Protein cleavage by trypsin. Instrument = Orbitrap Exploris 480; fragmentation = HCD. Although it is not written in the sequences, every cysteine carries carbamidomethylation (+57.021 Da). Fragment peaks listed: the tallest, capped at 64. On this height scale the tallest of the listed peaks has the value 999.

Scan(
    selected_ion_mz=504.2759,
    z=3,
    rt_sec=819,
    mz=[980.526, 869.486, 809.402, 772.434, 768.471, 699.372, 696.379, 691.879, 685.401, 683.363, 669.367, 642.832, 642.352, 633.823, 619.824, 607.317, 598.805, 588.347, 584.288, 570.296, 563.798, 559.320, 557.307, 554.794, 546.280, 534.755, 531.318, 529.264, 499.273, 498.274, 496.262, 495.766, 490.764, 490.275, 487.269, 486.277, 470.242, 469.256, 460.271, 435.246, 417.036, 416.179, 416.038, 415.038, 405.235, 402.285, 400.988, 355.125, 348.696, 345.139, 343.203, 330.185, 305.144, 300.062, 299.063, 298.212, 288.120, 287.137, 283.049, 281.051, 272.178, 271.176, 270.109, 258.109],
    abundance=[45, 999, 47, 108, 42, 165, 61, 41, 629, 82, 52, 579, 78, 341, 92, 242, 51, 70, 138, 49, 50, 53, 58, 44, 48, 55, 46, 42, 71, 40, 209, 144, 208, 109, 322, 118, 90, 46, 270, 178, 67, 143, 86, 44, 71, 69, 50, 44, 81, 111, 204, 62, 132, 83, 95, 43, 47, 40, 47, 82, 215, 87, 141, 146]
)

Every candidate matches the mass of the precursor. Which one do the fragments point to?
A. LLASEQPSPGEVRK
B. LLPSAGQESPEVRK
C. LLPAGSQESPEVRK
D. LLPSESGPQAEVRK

Answer: A
A count of matched b and y ions gives 15 for A, 4 for B, 4 for C and 4 for D.

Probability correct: 0.90
What each peak is: 402.29 = y3; 531.32 = y4; 588.35 = y5; 685.40 = y6; 343.20 = y6++; 772.43 = y7; 869.49 = y8; 435.25 = y8++; 499.27 = y9++; 563.80 = y10++; 607.32 = y11++; 642.83 = y12++; 699.37 = y13++; 298.21 = b3; 642.35 = b6; 980.53 = y9-NH3; 490.28 = y9-H2O++; 490.76 = y9-NH3++; 554.79 = y10-H2O++; 598.81 = y11-NH3++; 633.82 = y12-H2O++; 809.40 = b8-NH3; 498.27 = precursor-H2O+++; 258.11 = int(EQ); 270.11 = int(ASE-H2O); 288.12 = int(ASE); 345.14 = int(SEQ); 416.18 = int(ASEQ)